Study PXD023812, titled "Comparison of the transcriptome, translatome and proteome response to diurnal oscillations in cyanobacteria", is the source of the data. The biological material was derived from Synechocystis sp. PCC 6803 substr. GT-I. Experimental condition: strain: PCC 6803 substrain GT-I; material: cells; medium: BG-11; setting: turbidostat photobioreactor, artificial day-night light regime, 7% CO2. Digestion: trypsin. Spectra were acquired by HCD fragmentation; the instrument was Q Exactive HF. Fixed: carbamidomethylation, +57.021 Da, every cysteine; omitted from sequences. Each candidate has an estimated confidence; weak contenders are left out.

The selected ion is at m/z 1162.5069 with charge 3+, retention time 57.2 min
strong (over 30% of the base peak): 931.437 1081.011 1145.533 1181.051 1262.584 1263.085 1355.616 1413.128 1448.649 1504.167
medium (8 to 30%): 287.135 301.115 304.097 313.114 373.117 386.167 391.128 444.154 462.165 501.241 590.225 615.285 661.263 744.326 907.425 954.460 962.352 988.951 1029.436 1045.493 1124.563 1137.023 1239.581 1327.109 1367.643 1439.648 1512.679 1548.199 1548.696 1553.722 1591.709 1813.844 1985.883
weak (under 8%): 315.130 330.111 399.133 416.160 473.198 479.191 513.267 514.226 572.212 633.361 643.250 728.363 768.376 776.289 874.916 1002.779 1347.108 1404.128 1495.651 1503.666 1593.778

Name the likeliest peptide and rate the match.
DGMSAQADGEYAEALDNYEEALRLEENPNDR (high)

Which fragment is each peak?
287.135 (internal SAQ); 304.097 (b3); 315.130 (internal QAD); 373.117 (b4-H2O); 386.167 (internal AQAD); 391.128 (b4); 444.154 (b5-H2O); 462.165 (b5); 501.241 (y4); 572.212 (b6-H2O); 590.225 (b6); 615.285 (y5); 643.250 (b7-H2O); 661.263 (b7); 728.363 (y12++); 744.326 (y6); 776.289 (b8); 931.437 (y15++); 962.352 (b10); 988.951 (y16++); 1045.493 (y17++); 1081.011 (y18++); 1137.023 (y19-NH3++); 1145.533 (y19++); 1181.051 (y20++); 1262.584 (y21++); 1263.085 (y21++ iso1); 1327.109 (y22++); 1347.108 (y23-NH3++); 1355.616 (y23++); 1404.128 (y24-H2O++); 1413.128 (y24++); 1439.648 (y25-H2O++); 1448.649 (y25++); 1503.666 (y26-H2O++); 1504.167 (y26-NH3++); 1512.679 (y26++); 1548.199 (y27++); 1548.696 (y27++ iso1); 1591.709 (y28++)

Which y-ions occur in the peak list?
y4, y5, y6, y12, y15, y16, y17, y18, y19, y20, y21, y22, y23, y24, y25, y26, y27 and y28.

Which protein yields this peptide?
Photosystem I assembly protein Ycf3 (ycf3, P74063), residues 41 to 71.

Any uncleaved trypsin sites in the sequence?
The enzyme failed to cut after R23, giving a count of 1.